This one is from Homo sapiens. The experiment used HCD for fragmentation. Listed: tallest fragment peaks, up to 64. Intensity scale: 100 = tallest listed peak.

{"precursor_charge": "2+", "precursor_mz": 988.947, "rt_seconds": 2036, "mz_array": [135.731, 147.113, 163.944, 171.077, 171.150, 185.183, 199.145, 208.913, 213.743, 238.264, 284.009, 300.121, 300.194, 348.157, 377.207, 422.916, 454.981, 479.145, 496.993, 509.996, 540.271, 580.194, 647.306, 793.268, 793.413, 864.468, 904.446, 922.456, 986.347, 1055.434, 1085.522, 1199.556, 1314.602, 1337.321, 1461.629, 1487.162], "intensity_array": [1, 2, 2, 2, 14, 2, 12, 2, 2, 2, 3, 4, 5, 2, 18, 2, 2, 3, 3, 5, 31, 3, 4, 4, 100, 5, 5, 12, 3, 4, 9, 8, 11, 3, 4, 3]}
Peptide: VVTSEM(ox)DNYEPGVYTEK
Match confidence: 99%
PTMs: oxidation on M6 | Calculated mass: 1975.8721 Da | Share of listed intensity explained: 81% | Cleavages seen: 11 of 16 | Protein match: Catenin alpha-1 (CTNNA1, P35221) | Location: 555-571
Assignments: 147.11 y1 | 171.15 a2 | 199.15 b2 | 300.19 b3 | 377.21 y3 | 479.15 internal-SEM(ox)D | 540.27 y4 | 647.31 internal-PGVYTE | 793.41 y7 | 904.45 y8-H2O | 922.46 y8 | 1055.43 b9 | 1085.52 y9 | 1199.56 y10 | 1314.60 y11 | 1461.63 y12